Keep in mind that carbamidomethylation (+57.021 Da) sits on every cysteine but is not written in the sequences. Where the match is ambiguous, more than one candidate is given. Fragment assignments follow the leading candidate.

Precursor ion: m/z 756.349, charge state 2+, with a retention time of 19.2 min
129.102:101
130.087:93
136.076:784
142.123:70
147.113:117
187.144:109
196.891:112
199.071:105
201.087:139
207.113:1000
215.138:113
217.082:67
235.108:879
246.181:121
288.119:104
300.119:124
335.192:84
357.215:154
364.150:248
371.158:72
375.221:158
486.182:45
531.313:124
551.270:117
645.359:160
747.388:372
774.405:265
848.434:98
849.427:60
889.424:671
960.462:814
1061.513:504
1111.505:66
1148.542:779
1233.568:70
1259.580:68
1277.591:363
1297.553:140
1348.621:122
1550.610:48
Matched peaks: [(147.113, "y1 +K"), (246.181, "y2 +V"), (375.221, "y3 +E"), (531.313, "y5 +GV"), (645.359, "y6 +N"), (774.405, "y7 +E"), (889.424, "y8 +D"), (960.462, "y9 +A"), (1061.513, "y10 +T"), (1148.542, "y11 +S"), (1277.591, "y12 +E"), (1348.621, "y13 +A"), (235.108, "b2 +YA"), (364.150, "b3 +E"), (129.102, "y1-H2O"), (130.087, "y1-NH3"), (357.215, "y3-H2O"), (1259.580, "y12-H2O"), (207.113, "a2"), (199.071, "internal-ES-H2O"), (201.087, "internal-AE"), (217.082, "internal-ES"), (288.119, "internal-AES"), (136.076, "immonium Y")]
Putative peptide: YAESTADENGVEVK [almost certain, 99%]
Modifications: none
Elemental formula: C63H98N16O27
Monoisotopic mass: 1510.6787 Da
Matched intensity: 82%
Cleavages seen: 12 of 13
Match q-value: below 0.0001
Source protein: FACT complex subunit (SMACR_03231, A0A8S8ZZT4)
Probable second peptide in the scan: LTGEDM(ox)TPVTDTSK (2+, m/z 755.85): b2 215.138, y3 335.192, y5 551.270, y7 747.388, y8 848.434

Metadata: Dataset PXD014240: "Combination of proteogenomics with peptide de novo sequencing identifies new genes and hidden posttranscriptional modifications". Sample species: Sordaria macrospora. Recorded for this sample: strain: R19027 (wild type); genotype: wild type; genome: PRJNA391581; material: mycelium; time: 7 days; medium: BMM liquid medium; method: trypsin digestion, pH 8. The digest was prepared with trypsin.